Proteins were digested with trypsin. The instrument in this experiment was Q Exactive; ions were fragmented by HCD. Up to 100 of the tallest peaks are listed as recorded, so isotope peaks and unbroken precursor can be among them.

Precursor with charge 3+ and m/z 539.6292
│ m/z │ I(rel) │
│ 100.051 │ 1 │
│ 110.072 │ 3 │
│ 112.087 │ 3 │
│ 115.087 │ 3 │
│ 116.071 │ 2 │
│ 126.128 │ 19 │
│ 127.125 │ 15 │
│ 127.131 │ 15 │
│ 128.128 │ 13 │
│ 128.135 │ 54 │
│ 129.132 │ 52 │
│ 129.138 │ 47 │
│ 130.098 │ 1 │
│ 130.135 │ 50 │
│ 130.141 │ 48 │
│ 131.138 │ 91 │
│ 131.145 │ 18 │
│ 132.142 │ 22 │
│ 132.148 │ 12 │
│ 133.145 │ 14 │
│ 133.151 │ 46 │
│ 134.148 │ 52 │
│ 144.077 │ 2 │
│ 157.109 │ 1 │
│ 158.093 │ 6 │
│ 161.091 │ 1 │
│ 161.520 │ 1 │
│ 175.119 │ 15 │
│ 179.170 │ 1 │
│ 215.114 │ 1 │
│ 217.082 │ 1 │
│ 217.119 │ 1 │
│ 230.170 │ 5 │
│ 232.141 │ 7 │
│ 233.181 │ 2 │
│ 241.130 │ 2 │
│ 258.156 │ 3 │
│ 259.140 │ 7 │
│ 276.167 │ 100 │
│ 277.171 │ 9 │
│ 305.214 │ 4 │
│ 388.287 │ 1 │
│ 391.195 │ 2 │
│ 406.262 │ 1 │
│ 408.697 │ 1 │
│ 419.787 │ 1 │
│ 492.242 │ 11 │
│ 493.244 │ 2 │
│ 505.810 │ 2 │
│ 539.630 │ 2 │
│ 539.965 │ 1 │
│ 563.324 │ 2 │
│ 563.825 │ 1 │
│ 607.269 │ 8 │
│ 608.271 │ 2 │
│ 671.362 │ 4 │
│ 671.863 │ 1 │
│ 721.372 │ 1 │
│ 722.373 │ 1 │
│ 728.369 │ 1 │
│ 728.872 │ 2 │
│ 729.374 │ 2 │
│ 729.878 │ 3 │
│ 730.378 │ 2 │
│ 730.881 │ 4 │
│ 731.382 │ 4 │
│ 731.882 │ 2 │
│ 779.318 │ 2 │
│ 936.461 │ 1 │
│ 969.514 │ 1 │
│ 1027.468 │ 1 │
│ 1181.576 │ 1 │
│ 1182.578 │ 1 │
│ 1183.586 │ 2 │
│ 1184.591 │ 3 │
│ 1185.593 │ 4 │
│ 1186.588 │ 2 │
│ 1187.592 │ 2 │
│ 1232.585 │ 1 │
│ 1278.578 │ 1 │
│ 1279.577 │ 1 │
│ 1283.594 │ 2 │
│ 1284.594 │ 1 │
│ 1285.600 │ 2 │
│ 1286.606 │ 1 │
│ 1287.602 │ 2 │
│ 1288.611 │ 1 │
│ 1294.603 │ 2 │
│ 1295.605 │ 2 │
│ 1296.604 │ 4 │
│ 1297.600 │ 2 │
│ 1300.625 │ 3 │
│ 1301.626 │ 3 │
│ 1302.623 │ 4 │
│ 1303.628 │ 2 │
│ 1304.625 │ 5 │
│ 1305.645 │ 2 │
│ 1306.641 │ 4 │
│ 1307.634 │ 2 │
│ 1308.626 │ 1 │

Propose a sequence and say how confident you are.
(tmtpro)-TK(tmtpro)GDDTDTR
ID confidence: 99%
Could also be: nothing close

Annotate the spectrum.
imm R-NH3 112.087
tag reporter 126.128
tag reporter 127.125
tag reporter 127.131
tag reporter 128.128
tag reporter 128.135
tag reporter 129.132
tag reporter 129.138
tag reporter 130.135
tag reporter 130.141
tag reporter 131.138
tag reporter 131.145
tag reporter 132.142
tag reporter 132.148
tag reporter 133.145
tag reporter 133.151
tag reporter 134.148
y1-H2O 157.109
y1-NH3 158.093
y1 175.119
int. DT 217.082
y2-H2O 258.156
y2-NH3 259.140
y2 276.167
y2 13C 277.171
cleaved tag 305.214
y3 391.195
b1 406.262
b2 2+ 419.787
y4 492.242
y4 13C 493.244
b4 2+ 505.810
precursor 3+ 539.630
precursor 3+ 13C 539.965
b5 2+ 563.324
b5 2+ 13C 563.825
y5 607.269
y5 13C 608.271
b7 2+ 671.362
b7 2+ 13C 671.863
y7 779.318

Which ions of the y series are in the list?
y1, y2, y3, y4, y5 and y7.

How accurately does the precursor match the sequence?
The expected m/z is 539.6294, making the error -0.3 ppm.

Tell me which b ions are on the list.
b1, b2, b4, b5 and b7.

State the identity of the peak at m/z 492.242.
The peak at m/z 492.242 belongs to y4, i.e. the last 4 residues (TDTR), charge 1+.